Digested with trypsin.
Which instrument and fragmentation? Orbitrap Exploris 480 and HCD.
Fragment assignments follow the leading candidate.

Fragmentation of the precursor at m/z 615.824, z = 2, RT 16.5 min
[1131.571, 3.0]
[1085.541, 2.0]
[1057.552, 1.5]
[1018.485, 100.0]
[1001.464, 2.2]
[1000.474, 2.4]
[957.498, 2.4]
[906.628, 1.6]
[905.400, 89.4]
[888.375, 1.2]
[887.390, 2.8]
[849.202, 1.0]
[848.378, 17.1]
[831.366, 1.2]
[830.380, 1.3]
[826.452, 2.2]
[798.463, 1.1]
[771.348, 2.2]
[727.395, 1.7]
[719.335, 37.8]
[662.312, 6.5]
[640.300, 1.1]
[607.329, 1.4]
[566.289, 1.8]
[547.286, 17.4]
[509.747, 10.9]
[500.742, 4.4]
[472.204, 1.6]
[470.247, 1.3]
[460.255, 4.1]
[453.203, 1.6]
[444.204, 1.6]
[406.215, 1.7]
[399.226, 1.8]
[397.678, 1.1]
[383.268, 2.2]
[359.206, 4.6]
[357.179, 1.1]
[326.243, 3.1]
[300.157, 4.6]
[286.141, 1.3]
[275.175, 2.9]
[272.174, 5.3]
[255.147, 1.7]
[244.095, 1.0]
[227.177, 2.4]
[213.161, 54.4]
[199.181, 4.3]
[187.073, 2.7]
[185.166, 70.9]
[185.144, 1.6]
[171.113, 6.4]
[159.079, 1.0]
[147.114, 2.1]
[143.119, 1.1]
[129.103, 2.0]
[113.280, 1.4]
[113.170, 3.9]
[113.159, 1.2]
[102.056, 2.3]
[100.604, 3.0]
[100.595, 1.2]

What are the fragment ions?
272.17 y2 +PR
359.21 y3 +S
460.26 y4 +T
547.29 y5 +S
662.31 y6 +D
719.34 y7 +G
848.38 y8 +E
905.40 y9 +G
453.20 y9 2+
1018.49 y10 +L
509.75 y10 2+
1131.57 y11 +I
566.29 y11 2+
213.16 b2 +VI
326.24 b3 +L
383.27 b4 +G
255.15 y2-NH3
887.39 y9-H2O
888.38 y9-NH3
1000.47 y10-H2O
1001.46 y10-NH3
500.74 y10-H2O 2+
185.17 a2
143.12 int. LG-CO
171.11 int. LG
187.07 int. GE
199.18 int. IL-CO
227.18 int. IL
244.10 int. GEG
286.14 int. TSP
300.16 int. LGE
357.18 int. LGEG
102.06 imm. E

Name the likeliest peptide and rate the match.
VILGEGDSTSPR
ID confidence: 0.99
Apparently also in the isolation window: SAGRGGLGAVMGAK (2+, m/z 616.34): y1 147.11, b2 159.08, y3 275.18, y4 406.22, b10 826.45, b11 957.50